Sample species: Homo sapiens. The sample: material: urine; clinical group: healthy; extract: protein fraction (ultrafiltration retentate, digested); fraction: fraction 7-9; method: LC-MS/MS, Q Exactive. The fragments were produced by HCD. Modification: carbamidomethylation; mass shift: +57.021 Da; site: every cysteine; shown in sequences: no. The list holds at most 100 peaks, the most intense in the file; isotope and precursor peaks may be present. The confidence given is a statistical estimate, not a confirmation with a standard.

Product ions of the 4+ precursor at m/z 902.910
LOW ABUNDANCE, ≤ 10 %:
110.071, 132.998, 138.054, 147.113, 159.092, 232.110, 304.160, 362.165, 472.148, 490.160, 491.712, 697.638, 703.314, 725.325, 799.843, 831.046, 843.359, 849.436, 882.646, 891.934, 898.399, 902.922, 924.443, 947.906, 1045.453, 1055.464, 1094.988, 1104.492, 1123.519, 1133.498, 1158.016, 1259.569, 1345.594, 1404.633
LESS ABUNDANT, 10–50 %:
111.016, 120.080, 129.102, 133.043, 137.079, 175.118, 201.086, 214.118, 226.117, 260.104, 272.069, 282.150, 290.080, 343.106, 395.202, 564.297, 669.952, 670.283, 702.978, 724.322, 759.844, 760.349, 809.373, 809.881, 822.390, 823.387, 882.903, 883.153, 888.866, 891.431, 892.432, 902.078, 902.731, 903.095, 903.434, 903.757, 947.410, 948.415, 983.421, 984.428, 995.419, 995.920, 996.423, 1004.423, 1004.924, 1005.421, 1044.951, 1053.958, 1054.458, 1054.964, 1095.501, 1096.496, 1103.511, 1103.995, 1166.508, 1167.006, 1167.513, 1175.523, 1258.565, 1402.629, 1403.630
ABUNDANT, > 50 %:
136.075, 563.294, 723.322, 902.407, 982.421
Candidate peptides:
1. ECAEPGLSHCHALATCVNVVGSYLCVCPAGYR with an M+1 precursor 0.90
Molecular formula: C151H235N45O48S5 | Protein match: Uromodulin (UMOD, P07911) | Protein positions: 111-142 | Order taken from the database: E1-C2, A3-E4, P5-V17, P28-A29, G30-Y31
Peak labels:
110.071  Imm-H
133.043  Imm-C(cam)
136.075  Imm-Y
137.079  Imm-Y isotope
175.118  y1
201.086  AE internal
214.118  VN internal
226.117  PAG internal
232.110  CV-CO internal
260.104  CV internal
272.069  b2-H2O
282.150  y5++
290.080  b2
343.106  b3-H2O
362.165  y6++
395.202  y3
472.148  b4-H2O
490.160  b4
491.712  y8++
563.294  y5
564.297  y5 isotope
669.952  b18+++
670.283  b18+++ isotope
702.978  b19+++
703.314  b19+++ isotope
723.322  y6
724.322  y6 isotope
725.325  y6 2nd isotope
822.390  y7
823.387  y7 isotope
888.866  b16-H2O++
898.399  prec-NH3++++
947.410  b17++
947.906  b17++ isotope
948.415  b17++ 2nd isotope
982.421  y8
983.421  y8 isotope
984.428  y8 2nd isotope
995.419  b18-H2O++
995.920  b18-H2O++ isotope
996.423  b18-H2O++ 2nd isotope
1004.423  b18++
1004.924  b18++ isotope
1005.421  b18++ 2nd isotope
1044.951  b19-H2O++
1045.453  b19-H2O++ isotope
1053.958  b19++
1054.458  b19++ isotope
1054.964  b19++ 2nd isotope
1055.464  b19++ 3rd isotope
1094.988  b20-NH3++
1095.501  y9
1096.496  y9 isotope
1166.508  b22-H2O++
1167.006  b22-NH3++
1167.513  b22-NH3++ isotope
1175.523  b22++
1258.565  y10
1259.569  y10 isotope
1345.594  y11
1402.629  y12
1403.630  y12 isotope
1404.633  y12 2nd isotope